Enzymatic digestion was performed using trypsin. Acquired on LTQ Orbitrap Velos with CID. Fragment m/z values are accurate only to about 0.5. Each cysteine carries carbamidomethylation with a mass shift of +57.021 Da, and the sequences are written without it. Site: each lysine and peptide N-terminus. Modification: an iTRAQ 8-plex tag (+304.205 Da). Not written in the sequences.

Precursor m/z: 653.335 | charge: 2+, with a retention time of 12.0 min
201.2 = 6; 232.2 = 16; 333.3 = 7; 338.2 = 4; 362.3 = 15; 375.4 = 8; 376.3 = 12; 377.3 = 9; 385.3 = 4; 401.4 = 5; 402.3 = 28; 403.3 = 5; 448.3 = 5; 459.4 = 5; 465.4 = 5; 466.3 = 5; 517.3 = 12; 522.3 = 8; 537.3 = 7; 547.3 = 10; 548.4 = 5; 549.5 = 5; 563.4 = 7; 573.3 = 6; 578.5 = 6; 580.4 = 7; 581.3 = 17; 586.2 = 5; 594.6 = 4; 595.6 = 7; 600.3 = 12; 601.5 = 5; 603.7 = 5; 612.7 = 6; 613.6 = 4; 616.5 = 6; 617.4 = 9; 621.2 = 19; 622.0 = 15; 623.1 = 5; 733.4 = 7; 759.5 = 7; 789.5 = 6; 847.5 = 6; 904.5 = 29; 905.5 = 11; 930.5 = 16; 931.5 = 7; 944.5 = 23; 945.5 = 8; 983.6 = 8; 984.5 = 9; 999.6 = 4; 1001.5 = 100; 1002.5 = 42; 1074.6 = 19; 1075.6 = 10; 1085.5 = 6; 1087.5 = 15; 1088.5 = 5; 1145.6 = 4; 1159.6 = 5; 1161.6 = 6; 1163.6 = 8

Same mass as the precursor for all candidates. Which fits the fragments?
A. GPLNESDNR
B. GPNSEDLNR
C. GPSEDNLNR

B, peptide GPNSEDLNR. Matching the b and y ions to the spectrum gives 4 for A, 10 for B and 6 for C.

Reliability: fairly confident
Peak assignments:
- y3, 402.3
- y4, 517.3
- y6, 733.4
- y7, 847.5
- y8, 944.5
- b1, 362.3
- b2, 459.4
- b3, 573.3
- b5, 789.5
- b6, 904.5
- y3-17, 385.3
- b7-18, 999.6
- y3 13C, 403.3
- b6 13C, 905.5
- y8 13C, 945.5